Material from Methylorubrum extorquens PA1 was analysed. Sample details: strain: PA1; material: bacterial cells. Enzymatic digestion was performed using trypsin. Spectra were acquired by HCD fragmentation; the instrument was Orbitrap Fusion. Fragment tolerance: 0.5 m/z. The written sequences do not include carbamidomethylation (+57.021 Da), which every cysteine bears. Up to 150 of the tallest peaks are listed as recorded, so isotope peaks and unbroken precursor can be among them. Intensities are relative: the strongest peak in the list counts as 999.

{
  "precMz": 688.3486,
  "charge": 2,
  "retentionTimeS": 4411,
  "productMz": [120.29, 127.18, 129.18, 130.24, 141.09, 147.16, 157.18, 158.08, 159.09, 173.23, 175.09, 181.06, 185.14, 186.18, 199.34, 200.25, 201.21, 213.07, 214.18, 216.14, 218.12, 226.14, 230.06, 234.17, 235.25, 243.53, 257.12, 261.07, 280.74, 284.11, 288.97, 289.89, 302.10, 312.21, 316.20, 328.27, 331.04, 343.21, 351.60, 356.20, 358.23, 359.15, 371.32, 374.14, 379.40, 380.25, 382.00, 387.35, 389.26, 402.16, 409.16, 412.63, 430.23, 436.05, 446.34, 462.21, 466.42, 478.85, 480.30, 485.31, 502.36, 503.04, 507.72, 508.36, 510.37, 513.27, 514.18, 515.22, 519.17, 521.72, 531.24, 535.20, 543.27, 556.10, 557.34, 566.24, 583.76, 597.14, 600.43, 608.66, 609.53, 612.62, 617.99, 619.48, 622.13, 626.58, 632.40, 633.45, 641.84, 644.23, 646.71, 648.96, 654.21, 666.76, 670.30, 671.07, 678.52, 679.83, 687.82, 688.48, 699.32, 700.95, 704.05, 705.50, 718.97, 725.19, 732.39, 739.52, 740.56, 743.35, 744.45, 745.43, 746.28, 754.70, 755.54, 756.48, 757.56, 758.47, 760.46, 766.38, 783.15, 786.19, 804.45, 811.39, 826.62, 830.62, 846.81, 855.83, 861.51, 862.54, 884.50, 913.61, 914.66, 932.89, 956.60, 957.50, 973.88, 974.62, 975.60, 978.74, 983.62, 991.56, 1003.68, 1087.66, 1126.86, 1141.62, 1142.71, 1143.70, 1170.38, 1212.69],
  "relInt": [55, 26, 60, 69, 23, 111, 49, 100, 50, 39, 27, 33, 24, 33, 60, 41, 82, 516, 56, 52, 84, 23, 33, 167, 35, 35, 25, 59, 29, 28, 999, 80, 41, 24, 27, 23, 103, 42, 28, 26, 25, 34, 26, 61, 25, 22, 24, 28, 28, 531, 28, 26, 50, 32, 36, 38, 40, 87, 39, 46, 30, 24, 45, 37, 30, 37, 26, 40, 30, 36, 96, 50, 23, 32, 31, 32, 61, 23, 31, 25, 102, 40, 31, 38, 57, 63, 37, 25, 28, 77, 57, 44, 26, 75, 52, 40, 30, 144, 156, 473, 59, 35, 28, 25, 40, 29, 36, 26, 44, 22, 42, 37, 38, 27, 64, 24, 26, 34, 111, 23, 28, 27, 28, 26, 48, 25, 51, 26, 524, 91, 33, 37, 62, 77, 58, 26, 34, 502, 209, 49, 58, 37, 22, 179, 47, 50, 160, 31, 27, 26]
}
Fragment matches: 147.16 y1 +K; 218.12 y2 +A; 331.04 y3 +L; 531.24 y5 +EA; 760.46 y7 +ND; 861.51 y8 +T; 974.62 y9 +L; 1087.66 y10 +I; 158.08 b2 +(carb)-GG; 288.97 b3 +M; 515.22 b5 +IL; 201.21 y2-NH3; 478.85 y9-H2O 2+; 402.16 b4 or y4; 862.54 y8 iso1; 975.60 y9 iso1
Interpretation: (carb)-GGMILTNDEALAK (probable, 85%)
Precursor mass error: +1.0 ppm | Bonds covered: 9 of 12 | From protein: Serine hydroxymethyltransferase (glyA, A9VYW6) | Residues: 249-261 | Measured neutral mass: 1374.683 Da | Order not fixed by the main ion series: G1-G2, N7-D8, E9-A10